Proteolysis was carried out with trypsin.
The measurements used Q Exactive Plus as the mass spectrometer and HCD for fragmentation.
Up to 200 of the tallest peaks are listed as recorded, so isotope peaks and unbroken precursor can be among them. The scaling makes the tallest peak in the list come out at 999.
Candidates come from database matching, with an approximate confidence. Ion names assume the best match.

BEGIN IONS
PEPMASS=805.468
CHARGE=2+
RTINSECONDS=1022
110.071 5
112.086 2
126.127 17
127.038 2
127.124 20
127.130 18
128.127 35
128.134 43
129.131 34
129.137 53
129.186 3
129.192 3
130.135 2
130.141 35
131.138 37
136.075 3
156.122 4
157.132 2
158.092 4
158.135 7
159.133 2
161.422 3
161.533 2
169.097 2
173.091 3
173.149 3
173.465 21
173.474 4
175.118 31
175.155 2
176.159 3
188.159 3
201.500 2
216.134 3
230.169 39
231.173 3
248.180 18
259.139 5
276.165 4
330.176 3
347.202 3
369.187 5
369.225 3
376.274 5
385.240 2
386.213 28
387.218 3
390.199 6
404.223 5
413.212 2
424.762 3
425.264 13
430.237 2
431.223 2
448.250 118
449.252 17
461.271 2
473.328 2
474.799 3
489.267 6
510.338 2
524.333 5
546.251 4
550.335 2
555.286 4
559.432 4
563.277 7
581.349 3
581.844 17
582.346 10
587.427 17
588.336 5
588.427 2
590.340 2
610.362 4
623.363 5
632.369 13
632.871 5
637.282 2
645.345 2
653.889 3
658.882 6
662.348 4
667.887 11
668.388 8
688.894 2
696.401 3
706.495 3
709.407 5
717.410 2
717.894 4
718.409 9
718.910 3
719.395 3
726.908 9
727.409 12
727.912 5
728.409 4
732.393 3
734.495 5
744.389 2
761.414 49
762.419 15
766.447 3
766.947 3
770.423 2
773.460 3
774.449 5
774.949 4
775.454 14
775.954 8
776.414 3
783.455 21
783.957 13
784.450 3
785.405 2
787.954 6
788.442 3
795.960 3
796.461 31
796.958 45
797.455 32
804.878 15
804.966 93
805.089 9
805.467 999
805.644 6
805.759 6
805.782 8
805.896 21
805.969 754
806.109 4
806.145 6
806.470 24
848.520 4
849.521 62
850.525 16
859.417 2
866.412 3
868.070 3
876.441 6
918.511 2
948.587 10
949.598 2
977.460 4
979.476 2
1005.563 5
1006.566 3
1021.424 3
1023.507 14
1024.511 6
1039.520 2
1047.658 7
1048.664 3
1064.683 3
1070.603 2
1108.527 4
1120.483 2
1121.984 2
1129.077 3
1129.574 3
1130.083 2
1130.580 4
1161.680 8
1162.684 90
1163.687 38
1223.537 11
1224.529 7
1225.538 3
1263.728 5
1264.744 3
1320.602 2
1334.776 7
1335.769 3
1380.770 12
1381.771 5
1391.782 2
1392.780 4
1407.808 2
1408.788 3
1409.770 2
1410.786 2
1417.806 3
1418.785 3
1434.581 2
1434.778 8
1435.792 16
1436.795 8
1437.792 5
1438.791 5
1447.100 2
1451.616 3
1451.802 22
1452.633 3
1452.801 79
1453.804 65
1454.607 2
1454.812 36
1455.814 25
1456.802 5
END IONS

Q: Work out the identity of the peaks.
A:
precursor(2+) 805.467
y4 448.250
b6 1162.684
b3 849.521
tag reporter 129.137
y7 761.414
precursor-NH3(2+) 796.958
tag reporter 128.134
intact tag 230.169
b6+i 1163.687
tag reporter 131.138
tag reporter 128.127
tag reporter 130.141
tag reporter 129.131
precursor-NH3(2+)+i 797.455
precursor-H2O(2+) 796.461
y1 175.118
tag reporter 127.124
tag reporter 127.130
b1 587.427
y4+i 449.252
b6(2+) 581.844
tag reporter 126.127
b3+i 850.525
y7+i 762.419
y9 1023.507
b7(2+) 632.369
b8(2+) 667.887
b4 948.587
b6(2+)+i 582.346
b9(2+) 718.409
b8(2+)+i 668.388
b8 1334.776
b5 1047.658
y5 563.277
y9+i 1024.511
y8 876.441
b8-H2O(2+) 658.882
b7 1263.728
b2 734.495
b9-H2O(2+) 709.407
y2-NH3 259.139
b7(2+)+i 632.871
b5(2+) 524.333
b7-H2O(2+) 623.363
y6 662.348
y5-NH3 546.251
a1 559.432
y2 276.165
y1-NH3 158.092
b9-H2O 1417.806
y3-NH3 330.176
intact tag+i 231.173
b9(2+)+i 718.910
b5+i 1048.664
b8+i 1335.769
internal-TA 173.091
y3 347.202
a2 706.495
b9-NH3 1418.785
b4+i 949.598
y8-NH3 859.417
Imm-R-NH3 112.086
y4-H2O 430.237
y4-NH3 431.223
y7-NH3 744.389
tag reporter 130.135
b1+i 588.427

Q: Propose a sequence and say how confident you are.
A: [TMT6plex]-K[TMT6plex]FDVVDTATR 99%

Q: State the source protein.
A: MYND-type domain-containing protein (CTHT_0018760, G0S2W8, Chaetomium thermophilum), residues 359 to 368.

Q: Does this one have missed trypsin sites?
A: The missed-cleavage count is 1, with no cut after K1.

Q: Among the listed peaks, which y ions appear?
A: y1, y2, y3, y4, y5, y6, y7, y8 and y9.

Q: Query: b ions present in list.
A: b1, b2, b3, b4, b5, b6, b7, b8 and b9.